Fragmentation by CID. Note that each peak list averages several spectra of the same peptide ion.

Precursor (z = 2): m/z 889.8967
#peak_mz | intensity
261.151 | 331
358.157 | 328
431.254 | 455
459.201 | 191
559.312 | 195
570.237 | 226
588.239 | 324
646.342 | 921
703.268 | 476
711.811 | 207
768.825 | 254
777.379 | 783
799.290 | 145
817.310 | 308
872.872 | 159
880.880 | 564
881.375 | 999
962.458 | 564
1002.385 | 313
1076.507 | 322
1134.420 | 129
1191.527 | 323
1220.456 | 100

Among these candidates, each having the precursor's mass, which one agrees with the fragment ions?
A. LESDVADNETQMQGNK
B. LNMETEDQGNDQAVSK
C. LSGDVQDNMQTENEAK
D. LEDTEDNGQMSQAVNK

D
b and y ions matched in the spectrum: 2 for A, 0 for B, 0 for C and 16 for D.

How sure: confident
Interpreted peaks: y(2) 261.151; b(3) 358.157; y(4) 431.254; b(4) 459.201; y(5) 559.312; b(5)-H2O 570.237; b(5) 588.239; y(6) 646.342; b(6) 703.268; y(14)^2 768.825; y(7) 777.379; b(7)-H2O 799.290; b(7) 817.310; prec-H2O^2 880.880; prec-NH3^2 881.375; y(9) 962.458; b(9) 1002.385; y(10) 1076.507; y(11) 1191.527; b(11) 1220.456